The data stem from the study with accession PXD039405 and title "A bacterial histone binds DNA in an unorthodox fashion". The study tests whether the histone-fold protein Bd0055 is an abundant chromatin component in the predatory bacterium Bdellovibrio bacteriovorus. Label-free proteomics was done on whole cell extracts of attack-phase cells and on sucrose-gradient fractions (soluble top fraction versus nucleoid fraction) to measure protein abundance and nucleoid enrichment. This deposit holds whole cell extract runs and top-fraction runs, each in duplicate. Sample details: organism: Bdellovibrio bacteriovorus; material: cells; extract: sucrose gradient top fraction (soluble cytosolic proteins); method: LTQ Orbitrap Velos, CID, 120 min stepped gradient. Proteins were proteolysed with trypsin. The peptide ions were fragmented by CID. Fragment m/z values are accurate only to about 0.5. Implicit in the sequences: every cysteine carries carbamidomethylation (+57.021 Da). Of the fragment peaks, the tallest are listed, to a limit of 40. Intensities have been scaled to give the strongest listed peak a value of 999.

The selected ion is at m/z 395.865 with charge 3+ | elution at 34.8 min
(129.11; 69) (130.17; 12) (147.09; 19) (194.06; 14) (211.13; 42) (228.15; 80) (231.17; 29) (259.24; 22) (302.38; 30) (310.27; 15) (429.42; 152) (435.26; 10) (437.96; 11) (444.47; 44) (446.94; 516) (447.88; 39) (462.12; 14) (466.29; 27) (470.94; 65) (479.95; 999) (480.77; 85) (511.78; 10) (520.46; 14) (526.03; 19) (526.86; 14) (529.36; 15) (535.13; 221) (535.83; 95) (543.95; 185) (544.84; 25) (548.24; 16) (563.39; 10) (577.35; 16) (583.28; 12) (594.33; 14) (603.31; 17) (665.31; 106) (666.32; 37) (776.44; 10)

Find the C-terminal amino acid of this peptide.
Lysine (K)

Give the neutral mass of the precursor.
Computed: 1184.573 Da. Method: (m/z − 1.00728) × 3.

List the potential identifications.
VQAFHHGDFK
Confidence in the match: confident
Also possible: none in contention

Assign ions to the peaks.
129.11: y1-18; 211.13: b2-17; 228.15: b2; 302.38: y5^2; 429.42: b4-17; 444.47: y7^2; 446.94: b8^2; 466.29: y4; 470.94: y8-18^2; 479.95: y8^2; 535.13: y9-18^2 or y9-17^2; 543.95: y9^2

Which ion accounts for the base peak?
m/z 479.95 is assigned as y8^2, that is, the last 8 residues (AFHHGDFK), charge 2+.